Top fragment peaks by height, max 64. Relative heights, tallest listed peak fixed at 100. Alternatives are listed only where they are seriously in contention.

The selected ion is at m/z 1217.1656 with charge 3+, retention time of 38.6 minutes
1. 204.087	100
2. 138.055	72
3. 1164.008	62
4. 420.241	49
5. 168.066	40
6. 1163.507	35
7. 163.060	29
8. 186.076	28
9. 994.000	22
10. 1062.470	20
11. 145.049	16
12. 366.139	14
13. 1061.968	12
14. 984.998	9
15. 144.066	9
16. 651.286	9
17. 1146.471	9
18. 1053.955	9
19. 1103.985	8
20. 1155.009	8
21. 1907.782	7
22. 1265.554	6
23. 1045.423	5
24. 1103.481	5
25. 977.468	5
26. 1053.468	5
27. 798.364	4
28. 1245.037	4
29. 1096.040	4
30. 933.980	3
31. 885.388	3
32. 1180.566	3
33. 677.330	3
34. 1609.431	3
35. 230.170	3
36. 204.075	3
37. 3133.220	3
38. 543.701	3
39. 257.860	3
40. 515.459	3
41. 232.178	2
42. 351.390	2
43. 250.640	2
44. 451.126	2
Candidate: [TMTpro]-DPC[Carbamidomethyl]SNVTC[Carbamidomethyl]SFGSTC[Carbamidomethyl]AR with an N-glycan of about 1525 Da, composition not settled, taking the precursor as the M+2 isotope peak (probable)
Peak identities:
138.06  HexNAc fragment oxonium
144.07  HexNAc fragment oxonium
168.07  HexNAc-2H2O oxonium
186.08  HexNAc-H2O oxonium
204.09  HexNAc oxonium
366.14  HexHexNAc oxonium
420.24  b1
651.29  y6
677.33  b3
798.36  y7
885.39  y8
977.47  b6
1045.42  y9
1061.97  Y0^2
1062.47  Y0^2 M+1
1146.47  y10
1163.51  Y1^2
1164.01  Y1^2 M+1

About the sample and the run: The biological material was derived from Homo sapiens. Conditions of this sample: strain: HEC-50B; material: cells; time: 12 days culture; extract: phosphopeptides (Fe-NTA enrichment); mixed conditions: wild type and MAPK14 knockout, 2D monolayer and 3D spheroid; fraction: 2. Protein cleavage by trypsin. Mass spectrometer: Orbitrap Exploris 480. Fragmentation method: HCD.